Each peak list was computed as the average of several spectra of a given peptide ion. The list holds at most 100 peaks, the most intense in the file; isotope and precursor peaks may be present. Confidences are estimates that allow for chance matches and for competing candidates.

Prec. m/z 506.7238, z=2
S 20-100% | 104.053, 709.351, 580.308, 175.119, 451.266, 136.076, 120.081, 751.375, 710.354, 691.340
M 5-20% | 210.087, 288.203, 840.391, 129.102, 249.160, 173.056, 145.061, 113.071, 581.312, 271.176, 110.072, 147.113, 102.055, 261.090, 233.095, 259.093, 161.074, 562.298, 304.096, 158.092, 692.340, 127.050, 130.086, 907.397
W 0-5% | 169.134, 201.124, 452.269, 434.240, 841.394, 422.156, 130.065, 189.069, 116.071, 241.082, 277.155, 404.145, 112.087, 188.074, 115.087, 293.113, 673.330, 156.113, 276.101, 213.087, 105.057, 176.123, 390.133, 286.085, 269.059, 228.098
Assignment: DGMEEYIR 99%
Modified residues: none
Molecular formula: C42H65N11O16S
Matched intensity: 79%
Backbone bonds with an ion: 6 of 7
Residues whose order the peaks leave open: D1-G2
Peak annotations: immonium E = 102.055; immonium M = 104.053; immonium M isotope = 105.057; immonium R-NH3 = 112.087; immonium Y = 136.076; a2 = 145.061; y1-NH3 = 158.092; GM-CO internal = 161.074; b2 = 173.056; y1 = 175.119; y1 isotope = 176.123; GM internal = 189.069; ME-CO internal = 233.095; EE-H2O internal = 241.082; YI-CO internal = 249.160; EE internal = 259.093; ME internal = 261.090; y2-NH3 = 271.176; a3 = 276.101; YI internal = 277.155; b3-H2O = 286.085; y2 = 288.203; EY internal = 293.113; b3 = 304.096; MEE internal = 390.133; EEY-H2O internal = 404.145; EEY internal = 422.156; y3-NH3 = 434.240; y3 = 451.266; y3 isotope = 452.269; y4-H2O = 562.298; y4 = 580.308; y4 isotope = 581.312; y5-H2O = 691.340; y5-H2O isotope = 692.340; y5 = 709.351; y5 isotope = 710.354; y6 = 840.391; y6 isotope = 841.394

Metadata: The sample was obtained from Escherichia coli. Peptide fragmentation: HCD.